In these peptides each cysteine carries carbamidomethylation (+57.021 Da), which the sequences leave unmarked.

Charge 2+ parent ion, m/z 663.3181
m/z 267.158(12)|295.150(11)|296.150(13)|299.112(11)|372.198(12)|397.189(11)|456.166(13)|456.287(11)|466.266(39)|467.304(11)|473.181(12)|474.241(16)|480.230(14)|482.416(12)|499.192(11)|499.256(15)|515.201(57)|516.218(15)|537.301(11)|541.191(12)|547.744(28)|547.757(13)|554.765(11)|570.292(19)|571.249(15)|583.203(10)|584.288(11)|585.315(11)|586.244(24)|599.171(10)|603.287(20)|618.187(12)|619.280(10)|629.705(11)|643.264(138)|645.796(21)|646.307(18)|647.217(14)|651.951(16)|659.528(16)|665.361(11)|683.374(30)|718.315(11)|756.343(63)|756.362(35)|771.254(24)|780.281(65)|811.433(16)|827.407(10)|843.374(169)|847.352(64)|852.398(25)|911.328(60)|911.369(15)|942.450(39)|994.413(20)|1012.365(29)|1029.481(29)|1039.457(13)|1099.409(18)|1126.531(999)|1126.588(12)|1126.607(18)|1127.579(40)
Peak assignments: 515.201 y3; 554.765 y10-H2O 2+; 570.292 b6; 586.244 y4; 619.280 y11-NH3 2+; 643.264 y5; 665.361 b7-H2O; 683.374 b7; 756.343 y6; 811.433 b9; 843.374 y7; 942.450 y8; 1029.481 y9; 1126.531 y10
Putative peptide: AQPSVSLGAPY[+79.9663]R
Confidence: 99%
Modified residues: phosphorylation on Y11
Calculated mass: 1324.6177 Da
Intensity explained: 63%
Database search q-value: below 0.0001
Protein: RNA-binding protein 14 (RBM14, Q96PK6)
Position in protein: 275-286
Protein's organism: Homo sapiens
Residues whose order the peaks leave open: A1-Q2, P10-R12

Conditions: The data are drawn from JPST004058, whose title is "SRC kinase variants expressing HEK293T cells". Sample species: Homo sapiens. Sample details: strain: HEK293T; material: cell lysate; extract: TiO2 phosphopeptide enrichment. Digest: trypsin.